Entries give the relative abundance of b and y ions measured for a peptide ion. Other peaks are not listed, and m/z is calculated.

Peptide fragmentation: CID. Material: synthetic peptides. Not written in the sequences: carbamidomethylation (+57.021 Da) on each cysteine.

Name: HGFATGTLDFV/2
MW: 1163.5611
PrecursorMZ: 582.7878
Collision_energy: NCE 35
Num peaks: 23
195.088 1 b2
265.155 95 y2
286.135 157 b6++
336.659 2 b7++
342.156 8 b3
380.182 45 y3
393.201 22 b8++
413.193 80 b4
450.714 138 b9++
493.266 47 y4
514.241 47 b5
524.248 999 b10++
571.262 12 b6
594.313 5 y5
651.335 33 y6
672.310 107 b7
752.383 62 y7
785.394 147 b8
823.420 7 y8
900.421 480 b9
970.488 1 y9
1027.510 1 y10
1047.489 109 b10

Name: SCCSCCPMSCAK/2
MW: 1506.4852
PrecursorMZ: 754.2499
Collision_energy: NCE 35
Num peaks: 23
218.150 17 y2
248.070 85 b2
347.157 1 y6++
378.181 169 y3
408.101 118 b3
465.213 394 y4
495.133 48 b4
507.187 10 y8++
596.253 41 y5
630.719 595 y10++
655.163 123 b5
693.306 999 y6
710.734 87 y11++
815.194 181 b6
853.336 611 y7
912.247 13 b7
1013.367 321 y8
1043.287 231 b8
1100.399 527 y9
1130.319 155 b9
1260.430 518 y10
1290.350 101 b10
1361.387 130 b11

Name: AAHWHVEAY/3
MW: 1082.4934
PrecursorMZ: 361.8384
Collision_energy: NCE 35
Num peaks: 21
143.081 1 b2
182.081 96 y1
233.614 1 b4++
253.118 6 y2
280.140 2 b3
302.143 2 b5++
309.648 1 y5++
351.677 14 b6++
382.161 1 y3
402.687 1 y6++
416.198 44 b7++
451.717 999 b8++
466.220 1 b4
471.217 2 y7++
481.229 1 y4
506.735 5 y8++
603.279 1 b5
618.288 1 y5
702.347 1 b6
804.367 1 y6
831.390 1 b7

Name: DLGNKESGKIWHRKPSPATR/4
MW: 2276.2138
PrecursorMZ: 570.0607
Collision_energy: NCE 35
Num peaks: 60
174.106 1 y3++
175.119 26 y1
222.632 13 y4++
229.118 37 b2
252.817 2 y7+++
266.148 3 y5++
276.167 1 y2
286.140 7 b3
304.851 4 y8+++
310.494 2 b9+++
314.674 22 y6++
329.164 2 b6++
347.204 3 y3
348.189 1 b10+++
350.537 14 y9+++
378.722 12 y7++
400.183 16 b4
401.190 29 b8++
412.563 58 y10+++
444.257 73 y4
450.258 150 y11+++
456.772 35 y8++
465.238 9 b9++
492.956 542 y12+++
507.936 42 b13+++
521.780 120 b10++
525.302 218 y9++
528.278 10 b5
531.289 43 y5
550.634 121 b14+++
583.988 82 y15+++
611.995 47 b16+++
614.820 13 b11++
618.341 260 y10++
626.687 111 y16+++
628.341 72 y6
644.346 18 b17+++
657.320 46 b6
664.701 81 y17+++
668.025 14 b18+++
674.883 211 y11++
683.708 999 y18+++
701.708 71 b19+++
721.403 45 y19+++
744.352 12 b7
756.436 25 y7
761.400 33 b13++
767.442 29 y13++
801.374 12 b8
810.958 46 y14++
825.447 19 b14++
875.479 47 y15++
912.537 6 y8
917.490 4 b16++
929.469 42 b9
939.526 8 y16++
1001.534 3 b18++
1042.553 29 b10
1081.601 1 y19++
1365.691 1 b12

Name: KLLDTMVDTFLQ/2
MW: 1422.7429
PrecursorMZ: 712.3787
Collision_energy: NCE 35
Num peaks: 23
242.186 61 b2
260.160 115 y2
355.270 142 b3
401.231 44 b7++
407.229 81 y3
470.297 161 b4
508.277 66 y4
509.268 80 b9++
571.345 60 b5
582.802 348 b10++
623.304 160 y5
639.344 999 b11++
722.372 12 y6
801.454 56 b7
853.412 110 y7
916.481 21 b8
954.460 80 y8
1017.529 138 b9
1069.487 35 y9
1164.597 187 b10
1182.571 116 y10
1277.681 416 b11
1295.655 46 y11

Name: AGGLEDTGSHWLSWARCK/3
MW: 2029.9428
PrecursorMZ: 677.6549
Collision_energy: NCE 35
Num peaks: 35
232.126 2 y3++
299.171 32 b4
307.143 3 y2
404.200 9 y6++
428.214 25 b5
460.742 13 y7++
463.204 14 b10++
463.245 14 y3
534.282 10 y4
543.241 30 b6
553.782 36 y8++
556.244 26 b11++
622.311 36 y9++
644.289 46 b7
656.302 51 b13++
665.827 136 y10++
701.310 5 b8
720.361 14 y5
744.862 223 y12++
749.341 6 b14++
784.860 12 b15++
788.342 5 b9
802.375 554 y13++
807.393 35 y6
866.897 999 y14++
920.477 7 y7
923.439 69 y15++
925.401 10 b10
942.926 32 b17++
951.949 133 y16++
980.460 62 y17++
1106.556 4 y8
1111.480 12 b11
1224.564 5 b12
1311.596 4 b13

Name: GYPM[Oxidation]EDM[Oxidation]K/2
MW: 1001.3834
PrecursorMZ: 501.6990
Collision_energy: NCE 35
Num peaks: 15
147.113 1 y1
221.092 36 b2
294.148 23 y2
318.145 2 b3
343.130 1 y5++
391.657 999 y6++
409.175 4 y3
465.180 6 b4
473.188 7 y7++
538.218 8 y4
594.223 5 b5
685.253 6 y5
709.250 9 b6
782.306 171 y6
856.285 6 b7

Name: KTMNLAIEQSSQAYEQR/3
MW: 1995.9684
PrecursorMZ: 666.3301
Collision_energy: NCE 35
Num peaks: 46
216.614 11 y3++
230.150 11 b2
238.120 5 b4++
298.145 16 y4++
303.178 362 y2
330.181 11 b6++
333.664 16 y5++
361.190 17 b3
386.723 35 b7++
397.693 61 y6++
432.220 565 y3
441.209 98 y7++
451.244 91 b8++
475.233 20 b4
484.725 145 y8++
515.273 133 b9++
548.755 103 y9++
558.790 283 b10++
588.317 164 b5
595.283 999 y4
602.306 177 b11++
613.276 326 y10++
659.354 257 b6
666.321 2 y5
666.335 2 b12++
701.853 859 b13++
705.336 96 y12++
761.878 46 y13++
772.439 486 b7
783.385 670 b14++
794.379 405 y6
847.906 407 b15++
881.411 309 y7
884.420 80 y15++
901.481 185 b8
911.936 267 b16++
934.944 62 y16++
968.443 235 y8
1029.540 152 b9
1096.502 54 y9
1116.572 82 b10
1203.604 76 b11
1225.544 21 y10
1331.662 5 b12
1402.699 4 b13
1694.805 2 b15

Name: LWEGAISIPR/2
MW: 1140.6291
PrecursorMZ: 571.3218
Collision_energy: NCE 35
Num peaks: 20
175.119 20 y1
272.172 450 y2
300.171 449 b2
357.219 1 y7++
385.256 205 y3
421.740 9 y8++
429.213 163 b3
472.288 482 y4
486.235 110 b4
514.780 104 y9++
557.272 198 b5
585.372 314 y5
656.409 65 y6
670.356 278 b6
713.430 437 y7
757.388 130 b7
842.473 999 y8
870.472 132 b8
967.525 8 b9
1028.552 7 y9

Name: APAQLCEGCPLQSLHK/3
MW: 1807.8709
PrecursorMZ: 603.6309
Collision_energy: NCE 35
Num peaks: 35
169.097 1 b2
199.132 13 y3++
240.134 22 b3
284.172 30 y2
306.677 16 y5++
363.219 5 y6++
368.193 112 b4
397.256 25 y3
411.745 365 y7++
481.277 165 b5
484.288 154 y4
491.761 48 y8++
520.271 80 y9++
584.793 40 y10++
612.346 110 y5
641.308 86 b6
664.808 266 y11++
721.350 341 y12++
725.430 89 y6
770.350 153 b7
785.379 127 y13++
820.898 489 y14++
822.483 999 y7
827.372 153 b8
831.890 159 b15++
869.424 52 y15++
982.514 12 y8
987.402 271 b9
1039.535 17 y9
1168.578 7 y10
1197.539 12 b11
1325.598 2 b12
1328.609 4 y11
1441.693 2 y12
1525.714 1 b14

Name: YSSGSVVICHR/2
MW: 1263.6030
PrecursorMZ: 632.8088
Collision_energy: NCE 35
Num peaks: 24
251.103 42 b2
312.178 96 y2
338.135 7 b3
342.684 13 y5++
392.218 32 y6++
395.156 20 b4
435.734 78 y7++
464.245 204 y8++
472.209 691 y3
482.188 47 b5
507.761 744 y9++
551.277 309 y10++
581.257 84 b6
585.293 797 y4
680.325 74 b7
684.361 999 y5
783.429 333 y6
793.409 60 b8
870.461 162 y7
927.483 140 y8
953.440 19 b9
1014.515 201 y9
1090.499 96 b10
1101.547 26 y10

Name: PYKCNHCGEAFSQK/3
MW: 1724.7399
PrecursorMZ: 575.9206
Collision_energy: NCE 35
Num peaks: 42
181.605 3 y3++
195.113 4 b3++
255.140 1 y4++
261.123 114 b2
275.128 20 b4++
275.171 20 y2
290.658 2 y5++
332.150 2 b5++
355.179 6 y6++
362.203 70 y3
383.690 19 y7++
389.218 30 b3
463.705 107 y8++
480.694 257 b7++
509.205 109 b8++
509.272 109 y4
532.235 83 y9++
549.249 36 b4
580.309 72 y5
589.256 40 y10++
609.245 120 b10++
663.292 39 b5
669.272 352 y11++
682.779 208 b11++
709.352 74 y6
726.295 178 b12++
733.319 999 y12++
766.373 322 y7
790.324 285 b13++
800.351 123 b6
814.851 623 y13++
926.404 176 y8
960.381 8 b7
1017.403 2 b8
1063.463 17 y9
1146.446 7 b9
1177.505 7 y10
1217.483 6 b10
1337.536 4 y11
1364.551 2 b11
1451.583 1 b12
1465.631 1 y12